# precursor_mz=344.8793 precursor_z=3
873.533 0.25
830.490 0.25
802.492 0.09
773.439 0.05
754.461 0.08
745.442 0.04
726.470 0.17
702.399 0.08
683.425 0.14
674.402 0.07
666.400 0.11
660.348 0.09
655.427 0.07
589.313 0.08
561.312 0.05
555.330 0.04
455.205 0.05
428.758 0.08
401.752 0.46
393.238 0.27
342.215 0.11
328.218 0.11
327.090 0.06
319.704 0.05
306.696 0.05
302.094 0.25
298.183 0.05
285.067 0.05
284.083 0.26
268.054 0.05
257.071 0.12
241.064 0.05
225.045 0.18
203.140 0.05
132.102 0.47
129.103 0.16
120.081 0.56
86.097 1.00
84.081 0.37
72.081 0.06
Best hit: KLVRDAFAL
Match confidence: 0.99
Calculated monoisotopic mass: 1031.6128 Da
Error: +3.2 ppm
Source protein: 26S proteasome regulatory subunit 6A (PSMC3, P17980)
Location: 266-274
Order taken from the database: K1-D5
Assigned peaks:
873.533 0.25 ?
830.490 0.25 b7+
802.492 0.09 a7+
773.439 0.05 y7-H2O+
754.461 0.08 ?
745.442 0.04 ?
726.470 0.17 ?
702.399 0.08 ?
683.425 0.14 b6+
674.402 0.07 ?
666.400 0.11 b6-NH3+
660.348 0.09 ?
655.427 0.07 a6+
589.313 0.08 ?
561.312 0.05 ?
555.330 0.04 ?
455.205 0.05 ?
428.758 0.08 ?
401.752 0.46 ?
393.238 0.27 ?
342.215 0.11 b6++
328.218 0.11 ?
327.090 0.06 ?
319.704 0.05 ?
306.696 0.05 b5++
302.094 0.25 ?
298.183 0.05 b5-NH3++
285.067 0.05 ?
284.083 0.26 ?
268.054 0.05 ?
257.071 0.12 ?
241.064 0.05 ?
225.045 0.18 ?
203.140 0.05 y2+
132.102 0.47 y1+
129.103 0.16 ?
120.081 0.56 F immonium
86.097 1.00 L/I immonium
84.081 0.37 K-NH3 immonium
72.081 0.06 V immonium

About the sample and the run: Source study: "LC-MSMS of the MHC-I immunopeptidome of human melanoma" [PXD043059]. The sample material stems from Homo sapiens. Sample conditions: extract: MHC class I immunoprecipitated peptides. Data were acquired on peptides that had not been treated with a protease. Mass spectrometer used: orbitrap.